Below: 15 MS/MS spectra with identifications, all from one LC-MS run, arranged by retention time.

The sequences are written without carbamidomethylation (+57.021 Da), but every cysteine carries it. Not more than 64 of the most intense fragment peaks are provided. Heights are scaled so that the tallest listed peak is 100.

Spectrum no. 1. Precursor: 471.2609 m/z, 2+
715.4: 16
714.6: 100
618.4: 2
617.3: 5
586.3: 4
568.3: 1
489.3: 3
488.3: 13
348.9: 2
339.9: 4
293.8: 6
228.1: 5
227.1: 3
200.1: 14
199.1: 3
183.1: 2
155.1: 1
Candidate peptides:
- NIPEANRK | good, 90%
Chemical formula: C39H68N14O13 | Theoretical neutral mass: 940.5090 Da | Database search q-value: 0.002
Marked peaks: 200.1 = a2, 228.1 = b2, 348.9 = y6-H2O^2+, 488.3 = y4, 489.3 = y4 isotope, 617.3 = y5, 618.4 = y5 isotope, 714.6 = y6, 715.4 = y6 isotope

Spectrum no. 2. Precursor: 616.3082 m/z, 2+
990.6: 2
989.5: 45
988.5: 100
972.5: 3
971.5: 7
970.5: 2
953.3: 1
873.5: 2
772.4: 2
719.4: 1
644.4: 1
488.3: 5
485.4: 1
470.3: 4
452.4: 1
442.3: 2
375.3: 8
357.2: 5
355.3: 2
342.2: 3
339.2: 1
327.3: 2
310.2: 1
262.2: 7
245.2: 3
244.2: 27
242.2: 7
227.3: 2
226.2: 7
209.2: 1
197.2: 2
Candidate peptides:
- NREIMGATDPK | firm, 99%
Chemical formula: C50H86N16O18S | Theoretical neutral mass: 1230.6027 Da | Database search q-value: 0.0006 | Species: Bdellovibrio bacteriovorus
Marked peaks: 226.2 = y2-H2O, 244.2 = y2, 342.2 = y3-NH3, 442.3 = y4-H2O, 644.4 = b5, 772.4 = b7, 873.5 = b8, 971.5 = b9-NH3, 972.5 = b9-NH3 isotope, 988.5 = b9, 989.5 = b9 isotope

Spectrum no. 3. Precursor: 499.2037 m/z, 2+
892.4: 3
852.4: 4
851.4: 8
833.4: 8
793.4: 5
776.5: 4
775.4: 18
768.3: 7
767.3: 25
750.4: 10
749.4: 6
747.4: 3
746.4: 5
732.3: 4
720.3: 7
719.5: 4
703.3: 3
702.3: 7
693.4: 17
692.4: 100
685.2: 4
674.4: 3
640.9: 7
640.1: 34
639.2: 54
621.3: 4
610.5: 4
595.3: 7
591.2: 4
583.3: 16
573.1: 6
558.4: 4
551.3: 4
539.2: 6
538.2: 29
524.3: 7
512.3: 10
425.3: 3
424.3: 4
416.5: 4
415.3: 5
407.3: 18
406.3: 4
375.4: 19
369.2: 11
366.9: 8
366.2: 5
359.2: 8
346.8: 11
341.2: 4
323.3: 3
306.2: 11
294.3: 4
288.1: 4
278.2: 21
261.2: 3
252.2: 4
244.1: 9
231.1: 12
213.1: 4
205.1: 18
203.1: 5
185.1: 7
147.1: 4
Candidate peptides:
- DDQTMEMK | firm, 99%
Chemical formula: C38H64N10O17S2 | Theoretical neutral mass: 996.3892 Da | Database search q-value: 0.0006
Marked peaks: 147.1 = y1, 203.1 = a2, 213.1 = b2-H2O, 231.1 = b2, 278.2 = y2, 341.2 = b3-H2O, 359.2 = b3, 375.4 = y6-H2O^2+, 407.3 = y3, 538.2 = y4, 539.2 = y4 isotope, 591.2 = b5, 621.3 = y5-H2O, 639.2 = y5, 702.3 = b6-H2O, 720.3 = b6, 749.4 = y6-H2O, 750.4 = y6-NH3, 767.3 = y6, 768.3 = y6 isotope, 833.4 = b7-H2O, 851.4 = b7, 852.4 = b7 isotope

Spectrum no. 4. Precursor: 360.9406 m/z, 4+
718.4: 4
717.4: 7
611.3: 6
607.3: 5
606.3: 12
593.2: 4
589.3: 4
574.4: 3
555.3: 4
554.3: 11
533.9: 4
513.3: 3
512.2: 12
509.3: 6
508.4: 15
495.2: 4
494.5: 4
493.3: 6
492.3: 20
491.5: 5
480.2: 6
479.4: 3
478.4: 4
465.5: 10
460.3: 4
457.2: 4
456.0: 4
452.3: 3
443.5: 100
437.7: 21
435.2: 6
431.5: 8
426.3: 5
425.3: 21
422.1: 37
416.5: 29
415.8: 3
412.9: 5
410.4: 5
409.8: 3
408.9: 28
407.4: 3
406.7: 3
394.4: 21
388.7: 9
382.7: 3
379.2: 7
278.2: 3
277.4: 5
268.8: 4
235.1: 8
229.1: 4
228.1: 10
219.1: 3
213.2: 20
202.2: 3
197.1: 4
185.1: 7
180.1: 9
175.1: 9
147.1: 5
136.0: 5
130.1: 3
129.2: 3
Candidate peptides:
- IM(ox)NHLVYELHR | firm, 99%
Chemical formula: C64H101N19O17S | Theoretical neutral mass: 1439.7344 Da | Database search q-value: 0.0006
Marked peaks: 136.0 = immonium Y, 175.1 = y1, 213.2 = y3^2+, 394.4 = y9^3+, 408.9 = y6^2+, 425.3 = y3, 426.3 = y3 isotope, 443.5 = y10^3+, 465.5 = y7^2+, 495.2 = b4-NH3, 512.2 = b4, 513.3 = b4 isotope, 533.9 = y8^2+, 554.3 = y4, 555.3 = y4 isotope, 717.4 = y5, 718.4 = y5 isotope

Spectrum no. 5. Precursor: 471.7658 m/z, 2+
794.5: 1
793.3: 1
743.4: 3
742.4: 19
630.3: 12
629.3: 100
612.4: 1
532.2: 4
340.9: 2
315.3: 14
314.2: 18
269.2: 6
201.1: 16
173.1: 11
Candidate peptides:
- SLLPADAQK | good, 90%
Chemical formula: C41H71N11O14 | Theoretical neutral mass: 941.5182 Da | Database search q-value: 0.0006 | Species: Bdellovibrio bacteriovorus
Marked peaks: 173.1 = a2, 201.1 = b2, 314.2 = b3, 532.2 = y5, 629.3 = y6, 630.3 = y6 isotope, 742.4 = y7, 743.4 = y7 isotope

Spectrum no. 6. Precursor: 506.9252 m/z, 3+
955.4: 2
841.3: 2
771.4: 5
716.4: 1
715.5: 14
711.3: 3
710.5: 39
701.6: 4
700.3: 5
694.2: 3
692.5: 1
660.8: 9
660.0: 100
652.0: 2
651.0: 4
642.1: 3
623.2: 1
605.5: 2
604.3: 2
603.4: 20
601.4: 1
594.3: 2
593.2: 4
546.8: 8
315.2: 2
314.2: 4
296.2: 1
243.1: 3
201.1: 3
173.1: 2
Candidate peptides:
- VTILHCTTDYPAK | firm, 99%
Chemical formula: C67H107N17O21S | Theoretical neutral mass: 1517.7548 Da | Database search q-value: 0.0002 | Species: Bdellovibrio bacteriovorus
Marked peaks: 173.1 = a2, 314.2 = b3, 546.8 = y9^2+, 593.2 = y5, 603.4 = y10^2+, 660.0 = y11^2+, 694.2 = y6, 710.5 = y12^2+, 955.4 = y8

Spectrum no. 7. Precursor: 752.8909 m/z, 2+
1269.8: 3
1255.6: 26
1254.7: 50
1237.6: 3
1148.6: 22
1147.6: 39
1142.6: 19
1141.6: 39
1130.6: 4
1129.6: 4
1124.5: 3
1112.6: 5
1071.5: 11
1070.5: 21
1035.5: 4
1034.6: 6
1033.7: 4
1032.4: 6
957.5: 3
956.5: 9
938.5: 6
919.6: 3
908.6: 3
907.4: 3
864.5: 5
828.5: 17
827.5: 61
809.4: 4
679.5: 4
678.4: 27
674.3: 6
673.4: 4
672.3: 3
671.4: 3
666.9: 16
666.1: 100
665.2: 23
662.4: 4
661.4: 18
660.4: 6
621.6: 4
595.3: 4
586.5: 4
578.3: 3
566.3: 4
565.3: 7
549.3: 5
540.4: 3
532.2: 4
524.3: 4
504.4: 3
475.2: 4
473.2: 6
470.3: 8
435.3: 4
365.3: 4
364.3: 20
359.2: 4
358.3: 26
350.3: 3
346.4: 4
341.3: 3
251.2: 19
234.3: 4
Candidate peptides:
- LHLANEPGSLDPNK | firm, 99%
Chemical formula: C65H105N19O22 | Theoretical neutral mass: 1503.7682 Da | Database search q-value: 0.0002 | Species: Bdellovibrio bacteriovorus
Marked peaks: 251.2 = b2, 341.3 = y3-NH3, 346.4 = b3-H2O, 358.3 = y3, 359.2 = y3 isotope, 364.3 = b3, 365.3 = b3 isotope, 435.3 = b4, 473.2 = y4, 532.2 = b5-NH3, 549.3 = b5, 660.4 = b6-H2O, 661.4 = b6-NH3, 662.4 = b6-NH3 isotope, 673.4 = y6, 678.4 = b6, 679.5 = b6 isotope, 809.4 = y8-H2O, 827.5 = y8, 828.5 = y8 isotope, 919.6 = b9, 938.5 = y9-H2O, 956.5 = y9, 957.5 = y9 isotope, 1032.4 = b10, 1070.5 = y10, 1071.5 = y10 isotope, 1124.5 = y11-NH3, 1129.6 = b11-H2O, 1141.6 = y11, 1142.6 = y11 isotope, 1147.6 = b11, 1148.6 = b11 isotope, 1237.6 = y12-NH3, 1254.7 = y12, 1255.6 = y12 isotope

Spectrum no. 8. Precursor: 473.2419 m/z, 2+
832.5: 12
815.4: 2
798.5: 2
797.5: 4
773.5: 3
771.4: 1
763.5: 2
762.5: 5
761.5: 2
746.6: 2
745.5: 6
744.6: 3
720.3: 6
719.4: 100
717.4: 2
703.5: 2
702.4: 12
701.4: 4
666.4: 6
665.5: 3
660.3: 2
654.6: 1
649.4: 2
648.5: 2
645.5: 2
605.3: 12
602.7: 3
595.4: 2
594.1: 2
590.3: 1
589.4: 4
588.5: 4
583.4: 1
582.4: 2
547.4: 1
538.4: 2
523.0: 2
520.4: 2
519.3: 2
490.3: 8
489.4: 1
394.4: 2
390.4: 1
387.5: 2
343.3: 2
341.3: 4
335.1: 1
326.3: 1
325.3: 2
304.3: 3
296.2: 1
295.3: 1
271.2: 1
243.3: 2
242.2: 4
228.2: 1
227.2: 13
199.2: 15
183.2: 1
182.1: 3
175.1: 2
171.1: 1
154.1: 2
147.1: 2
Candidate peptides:
- ILNDWER | firm, 99%
Chemical formula: C42H64N12O13 | Theoretical neutral mass: 944.4716 Da | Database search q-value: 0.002
Marked peaks: 175.1 = y1, 199.2 = a2, 227.2 = b2, 304.3 = y2, 341.3 = b3, 490.3 = y3, 605.3 = y4, 701.4 = y5-H2O, 702.4 = y5-NH3, 703.5 = y5-NH3 isotope, 719.4 = y5, 720.3 = y5 isotope, 815.4 = y6-NH3, 832.5 = y6

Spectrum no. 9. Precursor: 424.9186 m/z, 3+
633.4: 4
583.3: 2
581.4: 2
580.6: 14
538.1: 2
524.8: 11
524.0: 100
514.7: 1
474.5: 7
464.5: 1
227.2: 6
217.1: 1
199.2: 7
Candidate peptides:
- IIVSELEDVKK | good, 90%
Chemical formula: C57H101N13O19 | Theoretical neutral mass: 1271.7337 Da | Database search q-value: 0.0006 | Species: Bdellovibrio bacteriovorus
Marked peaks: 199.2 = a2, 227.2 = b2, 474.5 = y8^2+, 524.0 = y9^2+, 580.6 = y10^2+

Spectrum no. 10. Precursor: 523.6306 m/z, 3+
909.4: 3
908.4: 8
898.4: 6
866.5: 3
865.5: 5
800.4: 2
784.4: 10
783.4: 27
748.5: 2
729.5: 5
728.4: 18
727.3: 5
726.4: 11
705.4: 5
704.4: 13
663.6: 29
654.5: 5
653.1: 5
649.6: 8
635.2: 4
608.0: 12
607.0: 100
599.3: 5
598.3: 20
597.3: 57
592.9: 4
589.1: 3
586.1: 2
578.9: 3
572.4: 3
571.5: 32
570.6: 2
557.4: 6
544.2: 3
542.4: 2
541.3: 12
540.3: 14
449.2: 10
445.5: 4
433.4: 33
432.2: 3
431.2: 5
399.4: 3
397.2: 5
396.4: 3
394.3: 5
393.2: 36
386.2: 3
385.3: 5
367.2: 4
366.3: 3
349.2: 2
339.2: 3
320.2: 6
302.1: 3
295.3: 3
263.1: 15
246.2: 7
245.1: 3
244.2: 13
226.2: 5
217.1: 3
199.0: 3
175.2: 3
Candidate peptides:
- LREISEHYLAIPK | firm, 99%
Chemical formula: C72H117N19O20 | Theoretical neutral mass: 1567.8722 Da | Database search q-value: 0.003 | Species: Bdellovibrio bacteriovorus
Marked peaks: 244.2 = y2, 433.4 = b7^2+, 571.5 = b9^2+, 607.0 = b10^2+, 663.6 = b11^2+, 704.4 = y6, 705.4 = y6 isotope, 728.4 = b6 or y12^2+, 865.5 = b7, 866.5 = b7 isotope

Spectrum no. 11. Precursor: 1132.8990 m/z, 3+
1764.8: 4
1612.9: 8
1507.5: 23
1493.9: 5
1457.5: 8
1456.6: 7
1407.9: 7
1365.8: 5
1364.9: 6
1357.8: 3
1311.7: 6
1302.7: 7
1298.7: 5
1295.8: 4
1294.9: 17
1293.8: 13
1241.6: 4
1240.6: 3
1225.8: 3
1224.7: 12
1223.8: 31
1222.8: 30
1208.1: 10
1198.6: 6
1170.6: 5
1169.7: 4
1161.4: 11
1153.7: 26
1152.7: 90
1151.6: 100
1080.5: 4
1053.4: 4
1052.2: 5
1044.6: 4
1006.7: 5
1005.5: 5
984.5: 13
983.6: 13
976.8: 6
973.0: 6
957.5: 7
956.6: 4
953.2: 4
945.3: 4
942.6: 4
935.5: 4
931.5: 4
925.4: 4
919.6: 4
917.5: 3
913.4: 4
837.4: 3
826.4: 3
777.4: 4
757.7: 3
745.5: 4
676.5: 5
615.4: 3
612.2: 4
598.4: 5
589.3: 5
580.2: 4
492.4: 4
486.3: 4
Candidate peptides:
- AAGTTTESETKPAGAATEGTAEAAAPAPEATVTPIR | good, 90%
Chemical formula: C142H234N40O56 | Theoretical neutral mass: 3395.6692 Da | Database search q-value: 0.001 | Species: Bdellovibrio bacteriovorus
Marked peaks: 492.4 = y9^2+, 757.7 = y7, 931.5 = b10-H2O, 983.6 = y9, 1151.6 = y11, 1152.7 = y11 isotope, 1222.8 = y12, 1293.8 = y13, 1302.7 = b14, 1311.7 = b29-H2O^2+, 1364.9 = y14, 1365.8 = y14 isotope, 1493.9 = y15

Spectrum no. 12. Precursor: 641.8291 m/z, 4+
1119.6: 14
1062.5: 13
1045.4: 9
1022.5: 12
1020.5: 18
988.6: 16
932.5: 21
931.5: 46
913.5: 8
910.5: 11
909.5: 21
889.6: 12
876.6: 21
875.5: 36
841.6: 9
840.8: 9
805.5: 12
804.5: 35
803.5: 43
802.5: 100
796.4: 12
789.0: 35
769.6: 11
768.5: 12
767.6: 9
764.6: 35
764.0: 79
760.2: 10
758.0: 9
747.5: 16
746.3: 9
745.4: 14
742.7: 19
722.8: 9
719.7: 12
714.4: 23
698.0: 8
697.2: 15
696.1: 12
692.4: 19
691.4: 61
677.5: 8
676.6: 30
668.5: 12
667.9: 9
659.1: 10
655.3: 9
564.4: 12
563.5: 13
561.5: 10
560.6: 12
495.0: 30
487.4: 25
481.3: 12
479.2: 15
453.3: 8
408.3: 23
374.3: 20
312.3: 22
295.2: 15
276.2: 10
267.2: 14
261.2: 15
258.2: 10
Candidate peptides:
- SISHIIGQHM(ox)FIGVSGHALTADEK | firm, 99%
Chemical formula: C112H178N32O35S | Theoretical neutral mass: 2563.2853 Da | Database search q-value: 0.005
Marked peaks: 258.2 = y2-H2O, 276.2 = y2, 487.4 = b9^2+, 676.6 = y19^3+ or y6, 691.4 = b12^2+, 722.8 = y14^2+, 747.5 = y7, 764.0 = b22^3+, 789.0 = y22^3+, 796.4 = y15^2+, 909.5 = b17^2+

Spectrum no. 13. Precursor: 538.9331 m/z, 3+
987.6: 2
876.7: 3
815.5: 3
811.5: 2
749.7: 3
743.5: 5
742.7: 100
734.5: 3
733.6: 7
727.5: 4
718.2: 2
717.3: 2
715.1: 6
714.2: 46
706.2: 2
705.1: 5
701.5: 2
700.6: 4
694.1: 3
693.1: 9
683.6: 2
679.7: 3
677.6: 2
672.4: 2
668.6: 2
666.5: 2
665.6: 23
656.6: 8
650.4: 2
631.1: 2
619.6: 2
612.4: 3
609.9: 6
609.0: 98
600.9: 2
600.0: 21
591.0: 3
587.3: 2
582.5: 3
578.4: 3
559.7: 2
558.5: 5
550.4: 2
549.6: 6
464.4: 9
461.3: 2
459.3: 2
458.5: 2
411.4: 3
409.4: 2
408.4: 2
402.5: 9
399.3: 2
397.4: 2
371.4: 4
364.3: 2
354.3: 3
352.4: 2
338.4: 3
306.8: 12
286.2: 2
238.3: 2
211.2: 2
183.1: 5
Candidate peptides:
- MGPITQFIDHHYR | firm, 99%
Chemical formula: C73H107N21O19S | Theoretical neutral mass: 1613.7773 Da | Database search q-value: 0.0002
Marked peaks: 286.2 = b3, 306.8 = y4^2+, 338.4 = y2, 558.5 = y8^2+, 600.0 = y9-H2O^2+, 609.0 = y9^2+, 612.4 = y4, 665.6 = y10^2+, 714.2 = y11^2+, 727.5 = y5, 742.7 = y12^2+

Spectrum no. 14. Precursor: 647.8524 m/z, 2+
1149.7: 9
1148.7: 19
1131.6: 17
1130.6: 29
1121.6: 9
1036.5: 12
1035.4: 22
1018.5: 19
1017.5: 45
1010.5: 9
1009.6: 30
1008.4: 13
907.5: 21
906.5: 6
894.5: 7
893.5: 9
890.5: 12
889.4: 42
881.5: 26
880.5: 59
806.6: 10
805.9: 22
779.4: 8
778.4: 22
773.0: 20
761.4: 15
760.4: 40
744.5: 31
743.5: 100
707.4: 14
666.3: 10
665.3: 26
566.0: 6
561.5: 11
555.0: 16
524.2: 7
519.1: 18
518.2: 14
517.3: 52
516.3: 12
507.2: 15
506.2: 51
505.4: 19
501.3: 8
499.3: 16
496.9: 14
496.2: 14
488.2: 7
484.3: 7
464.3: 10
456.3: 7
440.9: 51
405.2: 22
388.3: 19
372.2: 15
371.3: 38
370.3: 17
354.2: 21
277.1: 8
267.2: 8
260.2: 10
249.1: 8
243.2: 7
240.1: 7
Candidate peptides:
- EGVEHLLEQIK | firm, 99%
Chemical formula: C57H95N15O19 | Theoretical neutral mass: 1293.6929 Da | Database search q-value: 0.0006 | Species: Bdellovibrio bacteriovorus
Marked peaks: 243.2 = y2-NH3, 260.2 = y2, 370.3 = y3-H2O, 371.3 = y3-NH3, 388.3 = y3, 440.9 = y7^2+, 499.3 = y4-H2O, 505.4 = y8^2+, 517.3 = y4, 518.2 = y4 isotope, 524.2 = a5, 555.0 = y9^2+, 665.3 = b6, 666.3 = b6 isotope, 743.5 = y6, 744.5 = y6 isotope, 760.4 = b7-H2O, 761.4 = b7-H2O isotope, 778.4 = b7, 779.4 = b7 isotope, 880.5 = y7, 881.5 = y7 isotope, 889.4 = b8-H2O, 890.5 = b8-H2O isotope, 907.5 = b8, 1009.6 = y8, 1010.5 = y8 isotope, 1017.5 = b9-H2O, 1035.4 = b9, 1036.5 = b9 isotope, 1130.6 = b10-H2O, 1148.7 = b10, 1149.7 = b10 isotope

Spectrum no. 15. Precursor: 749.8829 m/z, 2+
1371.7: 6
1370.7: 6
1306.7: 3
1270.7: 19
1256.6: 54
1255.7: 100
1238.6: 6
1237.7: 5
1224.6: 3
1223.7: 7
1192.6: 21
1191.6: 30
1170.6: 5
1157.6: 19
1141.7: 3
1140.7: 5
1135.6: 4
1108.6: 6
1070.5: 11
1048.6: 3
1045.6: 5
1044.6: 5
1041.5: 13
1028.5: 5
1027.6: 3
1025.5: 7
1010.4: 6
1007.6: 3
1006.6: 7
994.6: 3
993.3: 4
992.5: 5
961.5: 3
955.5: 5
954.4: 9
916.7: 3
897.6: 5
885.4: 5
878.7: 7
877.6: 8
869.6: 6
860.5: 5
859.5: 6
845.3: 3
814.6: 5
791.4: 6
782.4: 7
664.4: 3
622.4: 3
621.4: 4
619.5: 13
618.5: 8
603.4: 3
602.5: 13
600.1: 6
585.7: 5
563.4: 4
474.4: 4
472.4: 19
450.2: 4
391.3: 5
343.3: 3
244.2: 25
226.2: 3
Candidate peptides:
- KFDFM(ox)ITQLDPK | firm, 99%
Chemical formula: C69H107N15O20S | Theoretical neutral mass: 1497.7538 Da | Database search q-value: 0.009 | Species: Bdellovibrio bacteriovorus
Marked peaks: 226.2 = y2-H2O, 244.2 = y2, 391.3 = b3, 472.4 = y4, 619.5 = b10-H2O^2+, 814.6 = y7, 961.5 = y8, 1027.6 = b8, 1108.6 = y9, 1140.7 = b9, 1141.7 = b9 isotope, 1223.7 = y10, 1224.6 = y10 isotope, 1237.7 = b10-H2O, 1238.6 = b10-NH3, 1255.7 = b10, 1256.6 = b10 isotope, 1370.7 = y11, 1371.7 = y11 isotope

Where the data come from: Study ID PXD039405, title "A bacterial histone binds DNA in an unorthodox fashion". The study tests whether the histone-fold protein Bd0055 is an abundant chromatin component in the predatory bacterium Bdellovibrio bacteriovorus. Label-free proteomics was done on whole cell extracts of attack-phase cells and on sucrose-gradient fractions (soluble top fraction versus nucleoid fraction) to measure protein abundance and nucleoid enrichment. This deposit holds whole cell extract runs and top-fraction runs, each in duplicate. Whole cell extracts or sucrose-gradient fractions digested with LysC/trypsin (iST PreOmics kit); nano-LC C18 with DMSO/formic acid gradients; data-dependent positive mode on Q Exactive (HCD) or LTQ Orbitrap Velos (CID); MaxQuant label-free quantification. Sample conditions: organism: Bdellovibrio bacteriovorus; material: cells; extract: sucrose gradient top fraction (soluble cytosolic proteins); method: LTQ Orbitrap Velos, CID, 120 min stepped gradient. The protease here was trypsin. The experiment used CID for fragmentation. Expect fragment mass errors of up to 0.5 m/z.